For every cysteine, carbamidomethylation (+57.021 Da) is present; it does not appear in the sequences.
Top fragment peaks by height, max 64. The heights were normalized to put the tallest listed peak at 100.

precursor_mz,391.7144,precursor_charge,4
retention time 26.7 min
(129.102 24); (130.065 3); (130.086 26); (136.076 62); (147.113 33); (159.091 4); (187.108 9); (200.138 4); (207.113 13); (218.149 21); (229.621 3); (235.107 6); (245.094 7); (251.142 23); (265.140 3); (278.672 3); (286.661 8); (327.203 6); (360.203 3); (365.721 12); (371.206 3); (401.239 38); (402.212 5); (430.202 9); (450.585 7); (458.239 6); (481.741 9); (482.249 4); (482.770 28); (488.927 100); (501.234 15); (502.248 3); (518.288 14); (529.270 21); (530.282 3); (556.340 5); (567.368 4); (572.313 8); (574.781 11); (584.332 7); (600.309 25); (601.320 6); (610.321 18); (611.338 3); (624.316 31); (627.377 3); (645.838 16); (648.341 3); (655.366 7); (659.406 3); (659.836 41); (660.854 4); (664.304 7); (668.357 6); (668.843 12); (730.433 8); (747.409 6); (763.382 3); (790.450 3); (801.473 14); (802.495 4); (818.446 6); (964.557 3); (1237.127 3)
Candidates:
  VDRSAAYAARWVAK (0.99)
Elemental formula: C70H110N22O19
Calculated mass: 1562.8318 Da
Error: -2.1 ppm
Explained intensity: 66%
Bonds covered: 11 of 13
Order not shown by the fragments: A9-W11
Assignments:
129.102 y1-H2O+
130.086 y1-NH3+
136.076 immonium Y
147.113 y1+
159.091 immonium W
187.108 a2+
200.138 y2-H2O+
207.113 internal AY-CO
218.149 y2+
229.621 b4++
235.107 internal AY
265.140 b5++
365.721 y6++
371.206 b3+
401.239 y7++
430.202 internal DRSA
450.585 y12+++
458.239 b4+
482.770 y8++
488.927 y13+++
518.288 y9++
529.270 b5+
572.313 a6+
600.309 b6+
624.316 b11++
730.433 y6+
801.473 y7+

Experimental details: Origin (species): Homo sapiens. Protein digestion was performed with trypsin. Fragmentation by HCD.